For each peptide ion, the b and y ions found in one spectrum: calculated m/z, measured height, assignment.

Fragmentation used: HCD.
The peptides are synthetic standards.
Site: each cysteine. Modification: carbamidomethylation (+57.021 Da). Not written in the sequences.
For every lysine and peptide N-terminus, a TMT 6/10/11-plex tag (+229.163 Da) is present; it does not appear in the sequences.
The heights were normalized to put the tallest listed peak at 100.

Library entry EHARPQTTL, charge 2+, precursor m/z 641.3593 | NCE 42
132.102:6[y1]  233.150:19[y2]  359.213:100[b1]  362.209:29[b4++]  410.735:23[b5++]  462.256:6[y4]  474.764:10[b6++]  496.272:76[b2]  525.288:11[b7++]  559.309:33[y5]
567.309:61[b3]  575.812:19[b8++]  715.410:13[y6]  723.410:11[b4]  786.447:31[y7]  820.463:6[b5]  923.506:76[y8]

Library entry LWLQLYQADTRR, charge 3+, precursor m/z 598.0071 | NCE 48
166.114:2[y2++]  175.119:72[y1]  216.638:22[y3++]  274.151:1[y4++]  331.220:2[y2]  343.254:100[b1]  373.699:2[y6++]  432.268:10[y3]  455.230:2[y7++]  511.773:1[y8++]
529.334:92[b2]  618.332:2[y5]  642.418:44[b3]  746.390:1[y6]  770.476:27[b4]  883.560:3[b5]

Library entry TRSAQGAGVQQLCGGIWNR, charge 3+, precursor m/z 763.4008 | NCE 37
175.119:28[y1]  244.163:4[b2++]  287.679:5[b3++]  289.162:13[y2]  323.198:4[b4++]  387.227:8[b5++]  415.738:8[b6++]  431.703:3[y7++]  451.256:14[b7++]  475.241:21[y3]
479.767:66[b8++]  487.319:4[b2]  529.301:52[b9++]  588.325:8[y4]  593.331:100[b10++]  645.347:16[y5]  657.360:82[b11++]  702.368:63[y6]  713.902:22[b12++]  773.447:5[b5]
793.917:8[b13++]  822.428:7[b14++]  850.939:25[b15++]  862.399:88[y7]  901.505:8[b7]  907.481:6[b16++]  958.527:28[b8]  975.483:48[y8]  1057.595:23[b9]  1103.542:27[y9]
1185.654:10[b10]  1231.600:18[y10]  1313.712:3[b11]

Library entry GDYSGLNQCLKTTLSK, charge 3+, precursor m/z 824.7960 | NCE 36
287.192:13[b1]  376.276:50[y1]  402.219:100[b2]  463.308:57[y2]  565.282:23[b3]  568.376:27[y6++]  576.392:32[y3]  624.918:20[y7++]  652.314:23[b4]  677.440:43[y4]
704.934:22[y8++]  709.335:34[b5]  768.963:20[y9++]  778.487:77[y5]  822.419:33[b6]  825.984:26[y10++]  847.950:65[b11++]  882.526:7[y11++]  898.474:27[b12++]  911.037:22[y12++]
936.462:30[b7]  948.998:24[b13++]  954.553:28[y13++]  1005.540:25[b14++]  1036.085:52[y14++]  1049.056:12[b15++]  1064.521:23[b8]  1135.745:23[y6]  1224.552:18[b9]  1248.829:10[y7]
1337.636:15[b10]  1408.860:9[y8]  1650.961:3[y10]